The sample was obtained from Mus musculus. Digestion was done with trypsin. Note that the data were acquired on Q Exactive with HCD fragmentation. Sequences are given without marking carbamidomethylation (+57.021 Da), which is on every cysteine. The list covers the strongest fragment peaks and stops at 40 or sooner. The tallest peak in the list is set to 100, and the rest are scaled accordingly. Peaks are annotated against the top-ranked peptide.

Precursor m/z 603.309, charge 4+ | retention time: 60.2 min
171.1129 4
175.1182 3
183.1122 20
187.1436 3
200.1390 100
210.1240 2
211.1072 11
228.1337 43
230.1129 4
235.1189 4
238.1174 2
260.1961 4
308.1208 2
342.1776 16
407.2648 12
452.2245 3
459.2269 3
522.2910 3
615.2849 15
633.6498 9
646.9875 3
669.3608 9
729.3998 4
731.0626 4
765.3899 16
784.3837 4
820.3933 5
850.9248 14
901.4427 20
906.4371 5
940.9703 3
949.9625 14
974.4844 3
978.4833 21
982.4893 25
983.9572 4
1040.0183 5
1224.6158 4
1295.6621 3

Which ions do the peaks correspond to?
260.1961 is y2, 407.2648 is y3, 522.2910 is y4, 669.3608 is y5, 784.3837 is y6, 982.4893 is y8, 1224.6158 is y9, 1295.6621 is y10, 765.3899 is y12++, 850.9248 is y14++, 901.4427 is y15++, 949.9625 is y16++, 633.6498 is y16+++, 228.1337 is b2, 342.1776 is b3, 978.4833 is b10, 940.9703 is y16-H2O++, 210.1240 is b2-H2O, 211.1072 is b2-NH3, 200.1390 is a2, 171.1129 is internal LG, 235.1189 is internal PH

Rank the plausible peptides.
#1 NINLGPTGNPHAK(gg)PTDFDFLK [firm, 99%]

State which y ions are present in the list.
y2, y3, y4, y5, y6, y8, y9, y10, y12, y14, y15 and y16.